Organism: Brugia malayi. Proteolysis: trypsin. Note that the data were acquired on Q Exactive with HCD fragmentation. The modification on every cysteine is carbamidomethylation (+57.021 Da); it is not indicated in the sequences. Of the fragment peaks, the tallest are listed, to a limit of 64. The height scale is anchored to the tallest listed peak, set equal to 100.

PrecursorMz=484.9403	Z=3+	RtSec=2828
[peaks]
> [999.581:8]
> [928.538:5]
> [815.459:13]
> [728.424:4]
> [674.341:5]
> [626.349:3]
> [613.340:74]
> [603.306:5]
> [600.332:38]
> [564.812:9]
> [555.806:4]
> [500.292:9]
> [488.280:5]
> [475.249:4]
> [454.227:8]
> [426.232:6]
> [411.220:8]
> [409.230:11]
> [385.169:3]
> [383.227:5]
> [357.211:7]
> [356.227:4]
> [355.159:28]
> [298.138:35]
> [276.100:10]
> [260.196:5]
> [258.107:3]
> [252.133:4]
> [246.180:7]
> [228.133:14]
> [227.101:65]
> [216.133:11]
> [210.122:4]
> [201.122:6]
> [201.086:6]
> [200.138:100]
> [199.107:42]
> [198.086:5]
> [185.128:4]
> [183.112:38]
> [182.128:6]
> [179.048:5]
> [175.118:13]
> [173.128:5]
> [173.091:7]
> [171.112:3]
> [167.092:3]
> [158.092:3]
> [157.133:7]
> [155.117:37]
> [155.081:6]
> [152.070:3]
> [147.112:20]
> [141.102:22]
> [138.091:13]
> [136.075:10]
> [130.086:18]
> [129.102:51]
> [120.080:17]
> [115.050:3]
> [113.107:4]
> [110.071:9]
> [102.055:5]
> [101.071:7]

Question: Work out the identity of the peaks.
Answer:
| m/z | ion |
|---|---|
| 101.071 | Imm-Q |
| 102.055 | Imm-E |
| 129.102 | y1-H2O |
| 130.086 | y1-NH3 |
| 147.112 | y1 |
| 200.138 | a2 |
| 210.122 | b2-H2O |
| 228.133 | b2 |
| 246.180 | y2 |
| 298.138 | internal PEA |
| 355.159 | internal PEQ |
| 356.227 | y3-H2O |
| 357.211 | y3-NH3 |
| 409.230 | y11^3 |
| 411.220 | internal LPEA |
| 426.232 | a4 |
| 454.227 | b4 |
| 500.292 | y9^2 |
| 555.806 | y10-H2O^2 |
| 564.812 | y10^2 |
| 600.332 | y5 |
| 613.340 | y11^2 |
| 626.349 | internal PEALSK |
| 728.424 | y6 |
| 815.459 | y7 |
| 928.538 | y8 |
| 999.581 | y9 |

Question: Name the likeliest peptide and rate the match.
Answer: NLPEALSKPEQVK
Posterior probability: 0.99
Alternatives: none